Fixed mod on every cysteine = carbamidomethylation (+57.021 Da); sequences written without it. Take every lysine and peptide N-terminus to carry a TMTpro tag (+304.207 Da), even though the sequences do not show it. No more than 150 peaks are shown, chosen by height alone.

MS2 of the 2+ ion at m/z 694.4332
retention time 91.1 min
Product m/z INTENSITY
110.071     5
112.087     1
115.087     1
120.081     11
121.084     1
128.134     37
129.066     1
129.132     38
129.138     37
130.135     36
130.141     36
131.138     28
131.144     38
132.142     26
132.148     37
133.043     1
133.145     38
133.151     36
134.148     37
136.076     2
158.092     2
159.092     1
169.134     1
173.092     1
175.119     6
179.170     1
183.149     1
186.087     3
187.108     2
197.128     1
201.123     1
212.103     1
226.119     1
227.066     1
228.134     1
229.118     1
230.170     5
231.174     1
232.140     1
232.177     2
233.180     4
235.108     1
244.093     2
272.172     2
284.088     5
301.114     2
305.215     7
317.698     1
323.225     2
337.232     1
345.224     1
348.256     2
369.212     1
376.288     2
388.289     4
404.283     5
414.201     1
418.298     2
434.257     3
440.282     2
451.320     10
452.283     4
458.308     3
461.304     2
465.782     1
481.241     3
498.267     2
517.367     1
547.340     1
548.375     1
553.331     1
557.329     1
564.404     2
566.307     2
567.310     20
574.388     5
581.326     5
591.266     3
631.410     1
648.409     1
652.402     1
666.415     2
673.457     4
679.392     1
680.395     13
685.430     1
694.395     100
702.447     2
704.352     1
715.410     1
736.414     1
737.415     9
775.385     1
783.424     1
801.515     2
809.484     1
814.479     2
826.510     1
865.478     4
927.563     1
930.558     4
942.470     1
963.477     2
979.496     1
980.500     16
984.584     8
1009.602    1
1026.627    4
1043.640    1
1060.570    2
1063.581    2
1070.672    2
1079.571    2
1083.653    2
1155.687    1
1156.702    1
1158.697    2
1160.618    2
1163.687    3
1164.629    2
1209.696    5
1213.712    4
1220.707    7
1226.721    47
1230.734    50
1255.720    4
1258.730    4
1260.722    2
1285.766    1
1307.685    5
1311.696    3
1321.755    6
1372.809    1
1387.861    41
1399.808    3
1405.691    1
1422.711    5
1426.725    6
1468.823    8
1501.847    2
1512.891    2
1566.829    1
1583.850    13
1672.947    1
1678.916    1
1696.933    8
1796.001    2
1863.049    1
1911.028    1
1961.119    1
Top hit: VGLVQELLGR
Confidence: 90%
Could also be: n/a
Modifications: only the fixed ones
Calculated mass: 1386.8519 Da
Precursor error: -0.1 ppm
Share of listed intensity explained: 50%
Cleavages seen: 9 of 9
Measured neutral mass: 1386.852 Da
Cleavage: one end was not made by the enzyme
Stretches of unproven order: none
Fragment ions: 112.09 (R-NH3 immonium) | 128.13 (reporter) | 129.13 (reporter) | 129.14 (reporter) | 130.14 (reporter) | 130.14 (reporter) | 131.14 (reporter) | 131.14 (reporter) | 132.14 (reporter) | 132.15 (reporter) | 133.15 (reporter) | 133.15 (reporter) | 134.15 (reporter) | 158.09 (y1-NH3) | 175.12 (y1) | 232.14 (y2) | 305.22 (whole tag) | 345.22 (y3) | 376.29 (a1) | 404.28 (b1) | 458.31 (y4) | 461.30 (b2) | 574.39 (b3) | 673.46 (b4) | 685.43 (prec-H2O^2) | 715.41 (y6) | 801.52 (b5) | 814.48 (y7) | 927.56 (y8) | 930.56 (b6) | 984.58 (y9) | 1043.64 (b7) | 1387.86 (prec)

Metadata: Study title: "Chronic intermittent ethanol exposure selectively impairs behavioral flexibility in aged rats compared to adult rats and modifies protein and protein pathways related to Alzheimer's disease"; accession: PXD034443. Organism: Rattus norvegicus. Conditions of this sample: material: hippocampus; time: aged (70 weeks old at start); tmt mix: ethanol gavage and water gavage rats; fraction: 5. Protease: trypsin. MS instrument: Q Exactive HF.